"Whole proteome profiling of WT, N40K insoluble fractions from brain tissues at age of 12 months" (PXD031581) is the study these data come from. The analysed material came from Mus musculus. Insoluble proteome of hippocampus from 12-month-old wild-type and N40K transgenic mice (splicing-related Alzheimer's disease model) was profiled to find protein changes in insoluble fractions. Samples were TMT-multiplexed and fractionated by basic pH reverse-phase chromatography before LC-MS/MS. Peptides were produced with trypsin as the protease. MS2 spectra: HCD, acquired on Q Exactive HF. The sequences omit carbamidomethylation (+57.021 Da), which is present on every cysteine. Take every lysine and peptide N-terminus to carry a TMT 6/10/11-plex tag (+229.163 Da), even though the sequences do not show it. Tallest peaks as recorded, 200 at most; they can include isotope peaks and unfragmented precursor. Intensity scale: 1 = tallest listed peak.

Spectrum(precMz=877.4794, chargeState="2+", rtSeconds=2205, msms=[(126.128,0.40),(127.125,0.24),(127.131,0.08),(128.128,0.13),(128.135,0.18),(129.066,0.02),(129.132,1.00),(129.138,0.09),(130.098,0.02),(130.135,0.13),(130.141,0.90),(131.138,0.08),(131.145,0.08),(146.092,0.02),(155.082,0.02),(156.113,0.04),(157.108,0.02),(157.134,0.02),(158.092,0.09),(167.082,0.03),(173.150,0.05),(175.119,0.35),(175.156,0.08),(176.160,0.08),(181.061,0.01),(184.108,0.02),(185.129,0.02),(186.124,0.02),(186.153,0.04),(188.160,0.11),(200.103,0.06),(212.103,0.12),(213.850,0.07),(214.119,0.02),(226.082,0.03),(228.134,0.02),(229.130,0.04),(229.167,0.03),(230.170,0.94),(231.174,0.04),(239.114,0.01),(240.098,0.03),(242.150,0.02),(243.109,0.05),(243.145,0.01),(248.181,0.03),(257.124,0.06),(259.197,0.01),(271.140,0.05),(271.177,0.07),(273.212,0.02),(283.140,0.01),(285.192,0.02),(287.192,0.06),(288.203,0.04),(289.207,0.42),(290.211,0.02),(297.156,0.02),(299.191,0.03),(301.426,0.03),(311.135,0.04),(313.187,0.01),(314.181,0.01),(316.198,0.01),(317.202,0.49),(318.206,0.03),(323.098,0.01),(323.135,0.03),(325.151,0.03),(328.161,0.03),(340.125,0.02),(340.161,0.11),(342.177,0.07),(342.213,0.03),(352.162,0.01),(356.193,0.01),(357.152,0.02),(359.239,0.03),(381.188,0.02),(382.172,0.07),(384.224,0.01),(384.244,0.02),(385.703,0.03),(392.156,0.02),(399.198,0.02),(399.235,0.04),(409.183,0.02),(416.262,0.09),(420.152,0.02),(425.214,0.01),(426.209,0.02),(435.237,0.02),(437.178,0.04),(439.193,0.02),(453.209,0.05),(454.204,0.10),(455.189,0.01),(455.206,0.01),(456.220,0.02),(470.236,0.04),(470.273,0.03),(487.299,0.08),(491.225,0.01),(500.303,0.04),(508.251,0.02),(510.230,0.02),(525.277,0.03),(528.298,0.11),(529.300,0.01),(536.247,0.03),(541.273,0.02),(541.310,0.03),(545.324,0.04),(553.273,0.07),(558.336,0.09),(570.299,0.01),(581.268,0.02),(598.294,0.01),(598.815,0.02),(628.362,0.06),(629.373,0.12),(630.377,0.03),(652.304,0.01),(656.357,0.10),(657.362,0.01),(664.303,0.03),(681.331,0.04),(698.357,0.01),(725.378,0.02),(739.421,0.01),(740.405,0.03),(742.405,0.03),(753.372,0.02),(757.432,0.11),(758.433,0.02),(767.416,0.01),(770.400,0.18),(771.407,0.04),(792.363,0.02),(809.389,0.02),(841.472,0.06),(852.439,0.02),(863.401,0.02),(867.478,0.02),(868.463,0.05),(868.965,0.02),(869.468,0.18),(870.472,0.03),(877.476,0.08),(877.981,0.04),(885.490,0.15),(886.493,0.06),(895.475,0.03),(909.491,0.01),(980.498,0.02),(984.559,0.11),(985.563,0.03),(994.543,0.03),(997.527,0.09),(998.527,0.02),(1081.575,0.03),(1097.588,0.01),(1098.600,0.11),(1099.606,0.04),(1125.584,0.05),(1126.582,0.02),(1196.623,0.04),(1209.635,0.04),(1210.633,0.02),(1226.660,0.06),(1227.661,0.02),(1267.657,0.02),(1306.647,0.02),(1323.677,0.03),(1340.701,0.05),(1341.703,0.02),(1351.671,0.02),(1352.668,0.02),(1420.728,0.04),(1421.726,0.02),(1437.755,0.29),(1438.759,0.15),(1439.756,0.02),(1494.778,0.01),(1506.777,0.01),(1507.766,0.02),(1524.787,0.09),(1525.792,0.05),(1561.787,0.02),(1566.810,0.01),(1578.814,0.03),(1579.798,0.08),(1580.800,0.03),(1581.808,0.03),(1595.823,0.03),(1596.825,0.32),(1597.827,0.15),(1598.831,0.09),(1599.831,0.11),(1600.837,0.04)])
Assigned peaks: 175.119 (y1 +R); 288.203 (y2 +L); 359.239 (y3 +A); 416.262 (y4 +G); 487.299 (y5 +A); 558.336 (y6 +A); 629.373 (y7 +A); 757.432 (y8 +Q); 885.490 (y9 +Q); 984.559 (y10 +V); 1098.600 (y11 +N); 1226.660 (y12 +Q); 1340.701 (y13 +N); 1437.755 (y14 +P); 317.202 (b1 +S); 528.298 (b3 +PN); 656.357 (b4 +Q); 770.400 (b5 +N); 869.468 (b6 +V); 997.527 (b7 +Q); 1125.584 (b8 +Q); 1196.623 (b9 +A); 1267.657 (b10 +A); 157.108 (y1-H2O); 158.092 (y1-NH3); 271.177 (y2-NH3); 342.213 (y3-NH3); 399.235 (y4-NH3); 470.273 (y5-NH3); 541.310 (y6-NH3); 740.405 (y8-NH3); 1081.575 (y11-NH3); 1209.635 (y12-NH3); 1323.677 (y13-NH3); 1420.728 (y14-NH3); 753.372 (b5-NH3); 852.439 (b6-NH3); 980.498 (b7-NH3); 289.207 (a1); 500.303 (a3); 628.362 (a4); 742.405 (a5); 841.472 (a6); 1097.588 (a8); 877.476 (p++); 129.066 (int(AG)); 157.134 (int(AL-CO)); 184.108 (int(PN-CO)); 185.129 (int(AL)); 186.124 (int(NV-CO)); 200.103 (int(QA)); 212.103 (int(PN)); 214.119 (int(NV)); 228.134 (int(VQ)); 229.130 (int(QQ-CO)); 242.150 (int(GAL)); 243.109 (int(NQ)); 257.124 (int(QQ)); 271.140 (int(QAA)); 313.187 (int(AGAL)); 328.161 (int(QQA)); 340.161 (int(PNQ)); 342.177 (int(QNV)); 356.193 (int(VQQ)); 357.152 (int(NQN)); 399.198 (int(QQAA)); 454.204 (int(PNQN)); 456.220 (int(NQNV)); 470.236 (int(QNVQ)); 553.273 (int(PNQNV)); 681.331 (int(PNQNVQ)); 230.170 (tag ion); 126.128 (tag reporter); 127.125 (tag reporter); 127.131 (tag reporter); 128.128 (tag reporter); 128.135 (tag reporter); 129.132 (tag reporter); 129.138 (tag reporter); 130.135 (tag reporter); 130.141 (tag reporter); 131.138 (tag reporter); 131.145 (tag reporter); 231.174 (tag ion 13C); 290.211 (a1 13C); 318.206 (b1 13C); 455.206 (int(PNQN) 13C); 529.300 (b3 13C); 630.377 (y7 13C); 657.362 (b4 13C); 758.433 (y8 13C); 771.407 (b5 13C); 870.472 (b6 13C); 877.981 (p++ 13C); 886.493 (y9 13C); 985.563 (y10 13C); 998.527 (b7 13C); 1099.606 (y11 13C); 1126.582 (b8 13C); 1210.633 (y12-NH3 13C); 1227.661 (y12 13C); 1341.703 (y13 13C); 1421.726 (y14-NH3 13C); 1438.759 (y14 13C); 1439.756 (y14 13C2)
Assignment: SPNQNVQQAAAGALR, 99%
Molecular formula: C70[13C]4H125N24[15N]O24 | Monoisotopic mass: 1752.9434 Da | Precursor error: +0.5 ppm | Explained intensity: 76% | Bond coverage: 14 of 14 | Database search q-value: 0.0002 | Protein match: Plakophilin-1 (Pkp1, P97350)